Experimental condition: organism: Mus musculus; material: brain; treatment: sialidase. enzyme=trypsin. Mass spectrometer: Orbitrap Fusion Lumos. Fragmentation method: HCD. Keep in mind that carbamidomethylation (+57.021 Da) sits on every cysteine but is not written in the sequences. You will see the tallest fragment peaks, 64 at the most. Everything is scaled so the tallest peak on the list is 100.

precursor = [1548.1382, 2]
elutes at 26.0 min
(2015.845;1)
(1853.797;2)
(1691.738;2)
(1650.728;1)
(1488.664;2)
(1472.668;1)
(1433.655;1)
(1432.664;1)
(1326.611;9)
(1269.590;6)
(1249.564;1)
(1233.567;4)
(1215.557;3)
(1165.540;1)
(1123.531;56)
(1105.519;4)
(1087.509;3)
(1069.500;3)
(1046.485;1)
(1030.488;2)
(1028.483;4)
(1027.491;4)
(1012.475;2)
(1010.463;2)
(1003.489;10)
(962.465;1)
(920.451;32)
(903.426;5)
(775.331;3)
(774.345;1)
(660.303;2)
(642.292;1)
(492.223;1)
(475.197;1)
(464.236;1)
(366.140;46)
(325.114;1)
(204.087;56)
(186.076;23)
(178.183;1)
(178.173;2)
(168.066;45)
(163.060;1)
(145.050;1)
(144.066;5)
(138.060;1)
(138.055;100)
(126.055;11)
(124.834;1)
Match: LSVECAN[Glycan:HexNAc6Hex5Fuc1]K
ID confidence: 90%
Other possibilities: nothing close
Chemical formula: C121H203N17O73S
Error: +6.5 ppm
Intensity explained: 82%
Bond coverage: 3 of 7
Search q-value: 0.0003
Source protein: Synaptophysin (Syp, Q62277)
Order not fixed by the main ion series: L1-E4, C5-A6
Peak labels:
ion	m/z
HexNAc fragment oxonium	138.055
HexNAc oxonium	204.087
Y1+	1123.531
HexHexNAc oxonium	366.140
HexNAc-2H2O oxonium	168.066
Y0+	920.451
HexNAc-H2O oxonium	186.076
Y2+	1326.611
Y1+Fuc+	1269.590
HexNAc fragment oxonium	144.066
Y3+	1488.664
b(6)+	660.303
y(4)-NH3+	475.197
b(7)+	774.345
Y2+Fuc+	1472.668
Y4+	1650.728
b(6)-H2O+	642.292
y(4)+	492.223